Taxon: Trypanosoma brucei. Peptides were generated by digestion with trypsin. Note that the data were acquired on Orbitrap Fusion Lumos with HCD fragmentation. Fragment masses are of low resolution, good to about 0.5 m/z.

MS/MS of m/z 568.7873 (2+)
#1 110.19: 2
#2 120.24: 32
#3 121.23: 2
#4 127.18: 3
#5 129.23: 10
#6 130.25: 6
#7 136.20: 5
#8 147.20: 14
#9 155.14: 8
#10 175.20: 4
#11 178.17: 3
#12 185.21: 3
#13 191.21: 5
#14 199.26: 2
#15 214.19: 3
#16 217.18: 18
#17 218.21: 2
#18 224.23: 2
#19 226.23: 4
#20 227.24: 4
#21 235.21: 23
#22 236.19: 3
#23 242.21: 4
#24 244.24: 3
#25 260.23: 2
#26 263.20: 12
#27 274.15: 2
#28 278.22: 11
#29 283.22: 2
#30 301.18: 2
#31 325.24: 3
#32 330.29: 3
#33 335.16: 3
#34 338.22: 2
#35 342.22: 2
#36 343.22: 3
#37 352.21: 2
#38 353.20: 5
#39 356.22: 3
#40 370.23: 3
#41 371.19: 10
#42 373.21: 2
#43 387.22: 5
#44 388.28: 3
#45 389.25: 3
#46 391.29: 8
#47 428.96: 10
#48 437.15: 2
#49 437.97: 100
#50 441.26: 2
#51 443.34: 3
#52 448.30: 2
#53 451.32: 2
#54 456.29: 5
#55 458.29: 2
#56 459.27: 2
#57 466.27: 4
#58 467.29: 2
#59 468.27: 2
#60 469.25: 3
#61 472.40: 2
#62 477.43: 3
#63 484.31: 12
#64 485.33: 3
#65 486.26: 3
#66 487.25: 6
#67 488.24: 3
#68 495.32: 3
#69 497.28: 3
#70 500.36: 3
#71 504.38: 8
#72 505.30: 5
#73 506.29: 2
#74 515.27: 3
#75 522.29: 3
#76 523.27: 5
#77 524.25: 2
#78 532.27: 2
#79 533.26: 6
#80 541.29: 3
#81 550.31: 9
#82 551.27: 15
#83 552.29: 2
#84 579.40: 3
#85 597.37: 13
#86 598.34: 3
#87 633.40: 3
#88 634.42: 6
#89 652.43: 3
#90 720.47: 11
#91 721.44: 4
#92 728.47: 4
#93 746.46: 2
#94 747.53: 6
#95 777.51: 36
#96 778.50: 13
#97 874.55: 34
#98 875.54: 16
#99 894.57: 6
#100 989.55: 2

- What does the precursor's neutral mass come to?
  1135.560 Da, calculated as (m/z − 1.00728) × 2.

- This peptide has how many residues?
  Residue count: 10.

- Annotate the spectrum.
  147.20	y1+ +K
278.22	y2+ +M
391.29	y3+ +L
504.38	y4+ +L
720.47	y6+ +SE
777.51	y7+ +G
874.55	y8+ +P
437.97	y8++
989.55	y9+ +D
263.20	b2+ +FD
746.46	b7+
129.23	y1-H2O+
260.23	y2-H2O+
428.96	y8-H2O++
342.22	b3-H2O+
728.47	b7-H2O+
235.21	a2+
721.44	y6+ M+1
778.50	y7+ M+1
875.54	y8+ M+1

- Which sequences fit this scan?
  FDPGSELLMK
ID confidence: near certain, 99%

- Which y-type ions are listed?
  y1, y2, y3, y4, y6, y7, y8 and y9.

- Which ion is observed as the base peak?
  The ion at m/z 437.97 is y8++, corresponding to the last 8 residues (PGSELLMK), charge 2+.